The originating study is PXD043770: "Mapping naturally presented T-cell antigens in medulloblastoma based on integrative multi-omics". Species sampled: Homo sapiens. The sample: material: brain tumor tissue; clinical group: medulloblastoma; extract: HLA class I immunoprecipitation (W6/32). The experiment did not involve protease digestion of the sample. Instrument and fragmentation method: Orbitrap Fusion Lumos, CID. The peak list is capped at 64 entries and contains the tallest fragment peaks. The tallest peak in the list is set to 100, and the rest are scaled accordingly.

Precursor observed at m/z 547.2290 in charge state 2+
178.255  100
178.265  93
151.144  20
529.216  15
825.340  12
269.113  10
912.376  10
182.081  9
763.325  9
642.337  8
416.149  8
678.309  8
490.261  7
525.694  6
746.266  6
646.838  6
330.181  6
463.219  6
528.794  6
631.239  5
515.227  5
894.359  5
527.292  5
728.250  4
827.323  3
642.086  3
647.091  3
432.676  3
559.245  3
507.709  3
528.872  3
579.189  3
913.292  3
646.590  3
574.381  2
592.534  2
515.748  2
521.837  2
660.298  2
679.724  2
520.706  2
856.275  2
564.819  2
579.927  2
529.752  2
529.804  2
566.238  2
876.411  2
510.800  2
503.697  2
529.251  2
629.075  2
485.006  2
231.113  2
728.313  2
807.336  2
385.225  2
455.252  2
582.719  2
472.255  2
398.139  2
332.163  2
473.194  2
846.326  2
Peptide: FTVDSQM[+15.9949]SY
Conf.: 0.99
Elemental formula: C47H68N10O18S | Calculated mass: 1092.4434 Da | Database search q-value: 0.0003 | Protein: Sodium-coupled neutral amino acid transporter 5 (SLC38A5, Q8WUX1) | Stretches of unproven order: F1-V3, S5-Q6
Fragment assignments: 182.081 y1; 231.113 b2-H2O; 269.113 y2; 330.181 b3-H2O; 398.139 y3-H2O; 416.149 y3; 463.219 b4; 515.227 precursor-CH4SO++; 631.239 y5; 660.298 b6-H2O; 678.309 b6; 728.250 y6-H2O; 746.266 y6; 807.336 b7-H2O; 825.340 b7; 827.323 y7-H2O; 894.359 b8-H2O; 912.376 b8